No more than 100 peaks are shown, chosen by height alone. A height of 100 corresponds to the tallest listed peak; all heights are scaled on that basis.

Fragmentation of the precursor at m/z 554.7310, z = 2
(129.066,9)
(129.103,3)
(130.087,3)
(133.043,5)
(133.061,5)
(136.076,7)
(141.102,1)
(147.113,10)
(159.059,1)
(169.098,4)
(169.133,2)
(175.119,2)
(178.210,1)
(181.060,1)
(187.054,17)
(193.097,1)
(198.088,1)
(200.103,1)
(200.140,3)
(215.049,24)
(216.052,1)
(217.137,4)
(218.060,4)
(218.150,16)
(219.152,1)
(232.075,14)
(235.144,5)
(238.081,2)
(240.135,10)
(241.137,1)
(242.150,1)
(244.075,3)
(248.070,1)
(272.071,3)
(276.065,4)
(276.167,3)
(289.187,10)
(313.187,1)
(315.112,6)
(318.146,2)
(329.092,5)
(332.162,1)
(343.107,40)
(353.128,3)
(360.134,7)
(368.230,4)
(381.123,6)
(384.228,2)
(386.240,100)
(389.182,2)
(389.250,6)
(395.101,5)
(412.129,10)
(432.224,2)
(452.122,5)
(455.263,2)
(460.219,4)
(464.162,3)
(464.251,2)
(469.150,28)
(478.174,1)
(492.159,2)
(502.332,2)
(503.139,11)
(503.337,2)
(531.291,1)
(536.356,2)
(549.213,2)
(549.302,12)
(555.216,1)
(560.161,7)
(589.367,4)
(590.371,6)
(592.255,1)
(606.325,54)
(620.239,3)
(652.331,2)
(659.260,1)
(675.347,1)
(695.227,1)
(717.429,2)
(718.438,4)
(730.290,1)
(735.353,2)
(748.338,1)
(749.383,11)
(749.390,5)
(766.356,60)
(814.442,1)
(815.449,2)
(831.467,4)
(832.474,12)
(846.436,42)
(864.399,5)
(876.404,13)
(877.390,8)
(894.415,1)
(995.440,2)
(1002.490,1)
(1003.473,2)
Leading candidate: C[+39.9949]AQC[+57.0215]GYPAAK (likely)
Precursor neutral mass: 1107.447 Da
Explained peaks: y1-H2O (129.103), y1-NH3 (130.087), Imm-C(cam) (133.043), Imm-Y (136.076), int. PA-CO (141.102), y1 (147.113), int. PA (169.098), a2 (187.054), int. AQ (200.103), y2-H2O (200.140), b2 (215.049), b2 iso1 (216.052), int. C[+57.0215]G (218.060), y2 (218.150), y2 iso1 (219.152), int. PAA (240.135), int. PAA iso1 (241.137), y3 (289.187), a3 (315.112), int. GYP (318.146), int. YPA (332.162), b3 (343.107), int. AQC[+57.0215] (360.134), y4-H2O (368.230), int. C[+57.0215]GY (381.123), y4 (386.240), int. GYPA (389.182), int. C[+57.0215]GYP (478.174), b4 (503.139), y5 (549.302), b5 (560.161), y6 (606.325), y7 (766.356), y8-NH3 (877.390), y8 (894.415)

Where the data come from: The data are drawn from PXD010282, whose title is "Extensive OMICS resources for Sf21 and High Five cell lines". Species listed for the study: Spodoptera frugiperda and Trichoplusia ni. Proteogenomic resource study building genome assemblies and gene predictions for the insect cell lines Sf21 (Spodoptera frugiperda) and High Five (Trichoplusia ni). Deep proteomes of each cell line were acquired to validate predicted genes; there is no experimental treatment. Sample conditions: strain: High Five; material: cells; extract: tryptic peptides, high pH reversed-phase prefractionated; method: MaxQuant Andromeda peak list, HCD FTMS. The digesting enzyme was trypsin. These are deconvoluted peaks, so an ion of higher charge, the precursor included, can appear at its 1+ m/z.